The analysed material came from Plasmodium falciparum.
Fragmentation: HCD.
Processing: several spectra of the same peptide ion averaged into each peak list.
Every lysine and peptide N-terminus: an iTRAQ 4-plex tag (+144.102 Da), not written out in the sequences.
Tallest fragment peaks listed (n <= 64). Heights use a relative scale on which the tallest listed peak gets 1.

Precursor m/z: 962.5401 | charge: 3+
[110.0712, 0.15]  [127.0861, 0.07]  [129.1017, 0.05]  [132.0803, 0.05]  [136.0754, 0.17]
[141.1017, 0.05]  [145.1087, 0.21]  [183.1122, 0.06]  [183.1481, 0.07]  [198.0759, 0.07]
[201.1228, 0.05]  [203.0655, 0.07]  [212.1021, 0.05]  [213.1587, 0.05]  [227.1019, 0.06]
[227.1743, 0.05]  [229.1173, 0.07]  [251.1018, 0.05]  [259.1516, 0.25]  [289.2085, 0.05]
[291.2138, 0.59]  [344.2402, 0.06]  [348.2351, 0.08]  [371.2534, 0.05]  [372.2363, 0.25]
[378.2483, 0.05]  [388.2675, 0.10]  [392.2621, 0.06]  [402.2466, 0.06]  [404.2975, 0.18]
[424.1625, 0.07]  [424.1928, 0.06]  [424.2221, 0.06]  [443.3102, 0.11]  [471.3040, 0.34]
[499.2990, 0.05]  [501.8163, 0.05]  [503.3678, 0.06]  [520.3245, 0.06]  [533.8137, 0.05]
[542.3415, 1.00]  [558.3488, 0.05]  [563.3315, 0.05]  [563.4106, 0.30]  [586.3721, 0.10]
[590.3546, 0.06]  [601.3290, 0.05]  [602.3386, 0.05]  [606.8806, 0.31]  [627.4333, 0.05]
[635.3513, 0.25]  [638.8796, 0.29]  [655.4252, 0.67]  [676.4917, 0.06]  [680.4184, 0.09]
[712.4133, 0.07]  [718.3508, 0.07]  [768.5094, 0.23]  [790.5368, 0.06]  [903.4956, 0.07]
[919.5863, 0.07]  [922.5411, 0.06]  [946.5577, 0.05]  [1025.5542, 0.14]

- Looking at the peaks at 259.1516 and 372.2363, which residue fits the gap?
  The gap equals 113.0847 and corresponds to leucine or isoleucine (L/I), which has a residue mass of 113.0841.

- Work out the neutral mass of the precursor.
  Multiplying (m/z − 1.00728) by 3 gives a neutral mass of 2884.598 Da.

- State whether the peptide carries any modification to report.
  Yes; oxidation on M16.

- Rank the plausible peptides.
  NIVALIIDSDYTFPLM[Oxidation]ENIKK
Estimated confidence: very strong, 99%
Also possible: nothing close

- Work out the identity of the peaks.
  b4 542.3415; b5 655.4252; y1 291.2138; b3 471.3040; y8-CH4SO 2+ 606.8806; y2 563.4106; y8 2+ 638.8796; b1 259.1516; b2 372.2363; b6 768.5094; cleaved tag 145.1087; immonium Y 136.0754; a3 443.3102; y9-CH4SO 2+ 680.4184; DS internal 203.0655; y9 2+ 712.4133; ID internal 229.1173; y5 919.5863; a2 344.2402; y4 790.5368; y3 676.4917; y7 2+ 590.3546; a5 627.4333; y6 2+ 533.8137; y6-CH4SO 2+ 501.8163; LI internal 227.1743; y7-CH4SO 2+ 558.3488; ID-CO internal 201.1228; IV internal 213.1587